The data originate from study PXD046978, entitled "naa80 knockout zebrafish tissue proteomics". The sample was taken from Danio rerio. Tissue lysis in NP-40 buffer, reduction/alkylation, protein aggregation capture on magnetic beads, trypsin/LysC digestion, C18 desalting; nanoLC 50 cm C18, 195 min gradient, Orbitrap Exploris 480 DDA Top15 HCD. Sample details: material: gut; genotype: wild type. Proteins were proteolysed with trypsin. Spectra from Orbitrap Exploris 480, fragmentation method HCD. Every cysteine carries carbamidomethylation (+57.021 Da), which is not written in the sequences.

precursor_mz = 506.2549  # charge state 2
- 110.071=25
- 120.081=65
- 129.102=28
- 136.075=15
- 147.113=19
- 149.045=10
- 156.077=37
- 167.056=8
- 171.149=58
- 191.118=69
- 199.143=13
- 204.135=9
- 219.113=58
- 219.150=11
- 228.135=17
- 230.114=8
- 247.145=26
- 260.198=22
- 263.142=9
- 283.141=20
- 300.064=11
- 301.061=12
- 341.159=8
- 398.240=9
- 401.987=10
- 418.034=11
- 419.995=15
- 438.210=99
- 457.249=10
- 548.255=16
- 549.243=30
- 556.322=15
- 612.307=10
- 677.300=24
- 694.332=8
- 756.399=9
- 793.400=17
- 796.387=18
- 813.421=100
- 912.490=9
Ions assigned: 156.077 is y1+ | 341.159 is y3+ | 438.210 is y4+ | 694.332 is y6+ | 793.400 is y7+ | 219.113 is b2+ | 549.243 is y5-NH3+ | 677.300 is y6-NH3+ | 191.118 is a2+ | 219.150 is int. FV-CO | 228.135 is int. VQ | 247.145 is int. FV | 283.141 is int. QPG | 110.071 is imm. H | 120.081 is imm. F
Ranking:
  AFVQQPGQH (very strong, 99%)
Modifications: none; Monoisotopic mass: 1010.4934 Da; Protein match: Carnitine O-palmitoyltransferase 2, mitochondrial (cpt2, Q5U3U3); Species: Danio rerio; Observed mass: 1010.495 Da; Termini: one end was not made by the enzyme; Stretches of unproven order: A1-F2, G7-Q8